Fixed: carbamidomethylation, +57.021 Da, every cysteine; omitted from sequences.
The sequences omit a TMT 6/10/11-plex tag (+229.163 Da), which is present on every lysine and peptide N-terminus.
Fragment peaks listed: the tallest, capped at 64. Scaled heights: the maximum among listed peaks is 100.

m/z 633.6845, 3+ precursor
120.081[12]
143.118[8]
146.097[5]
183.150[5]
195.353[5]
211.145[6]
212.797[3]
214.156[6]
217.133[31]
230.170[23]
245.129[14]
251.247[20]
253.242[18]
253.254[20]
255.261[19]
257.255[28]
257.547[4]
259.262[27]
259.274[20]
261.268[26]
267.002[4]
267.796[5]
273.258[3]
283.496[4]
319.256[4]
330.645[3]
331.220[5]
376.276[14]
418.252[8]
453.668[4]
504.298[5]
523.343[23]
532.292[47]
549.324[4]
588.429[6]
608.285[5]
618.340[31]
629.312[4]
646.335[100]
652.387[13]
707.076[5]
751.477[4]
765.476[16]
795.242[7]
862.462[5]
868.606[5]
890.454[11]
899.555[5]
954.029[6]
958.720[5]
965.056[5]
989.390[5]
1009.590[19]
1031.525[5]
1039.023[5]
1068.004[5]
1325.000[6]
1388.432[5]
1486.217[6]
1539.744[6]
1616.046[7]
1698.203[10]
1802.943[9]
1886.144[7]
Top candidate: TSNNPFPFLEFK
Conf.: confident, 99%
Calculated monoisotopic mass: 1898.0344 Da
Error: -1.4 ppm
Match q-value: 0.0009
Neutral mass: 1898.032 Da
Assignments:
immonium F	120.08
tag ion	230.17
b1	331.22
y1	376.28
b2	418.25
a3	504.30
y2	523.34
b3	532.29
a4	618.34
b4-NH3	629.31
b4	646.34
y3	652.39
y4	765.48
a6	862.46
b6	890.45
y6	1009.59

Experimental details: The sample was obtained from Mytilus galloprovincialis. The sample: material: oocytes; multiplexed conditions: seawater control, DMSO 1.5 M, ethylene glycol 1.5 M, each cryoprotectant with flash freezing or monitored slow freezing; fraction: 8. For digestion, trypsin was used. Mass spectrometer: LTQ Orbitrap Elite.